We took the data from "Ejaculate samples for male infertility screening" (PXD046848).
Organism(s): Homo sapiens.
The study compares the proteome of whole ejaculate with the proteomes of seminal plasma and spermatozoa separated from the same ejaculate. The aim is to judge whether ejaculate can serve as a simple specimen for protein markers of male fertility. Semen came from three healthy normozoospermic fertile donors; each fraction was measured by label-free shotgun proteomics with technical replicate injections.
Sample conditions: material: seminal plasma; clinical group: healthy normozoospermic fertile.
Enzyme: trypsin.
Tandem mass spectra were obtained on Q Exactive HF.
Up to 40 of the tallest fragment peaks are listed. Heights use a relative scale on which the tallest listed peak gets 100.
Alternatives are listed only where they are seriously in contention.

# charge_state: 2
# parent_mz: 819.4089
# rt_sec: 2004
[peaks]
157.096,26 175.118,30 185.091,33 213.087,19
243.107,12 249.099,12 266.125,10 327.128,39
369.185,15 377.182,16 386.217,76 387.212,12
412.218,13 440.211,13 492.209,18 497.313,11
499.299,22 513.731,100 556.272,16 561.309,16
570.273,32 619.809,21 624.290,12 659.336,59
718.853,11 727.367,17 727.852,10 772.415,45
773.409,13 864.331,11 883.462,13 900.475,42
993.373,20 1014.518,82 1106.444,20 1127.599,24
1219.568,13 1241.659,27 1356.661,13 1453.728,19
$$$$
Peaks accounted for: {"y1 +R": 175.118, "y3 +PN": 386.217, "y4 +L": 499.299, "y5 +C(cam)": 659.336, "y6 +I": 772.415, "y7 +Q": 900.475, "y8 +N": 1014.518, "y9 +L": 1127.599, "y10 +N": 1241.659, "y11 +D": 1356.661, "y12 +P": 1453.728, "y12^2": 727.367, "b2 +PS": 185.091, "b6": 624.290, "y3-NH3": 369.185, "y7-NH3": 883.462, "y12-NH3^2": 718.853, "a2": 157.096, "internal PD": 213.087, "internal NQ": 243.107, "internal PDN": 327.128}
Likeliest peptide: PSPDNLNQIC(cam)LPNR
Chance of being right: 99%
Molecular formula: C68H112N22O23S | Theoretical neutral mass: 1636.7991 Da | Mass error: +2.5 ppm | Explained intensity: 63% | Source protein: Extracellular matrix protein 1 (ECM1, Q16610) | Protein positions: 172-185 | Order not shown by the fragments: P1-S2, P12-N13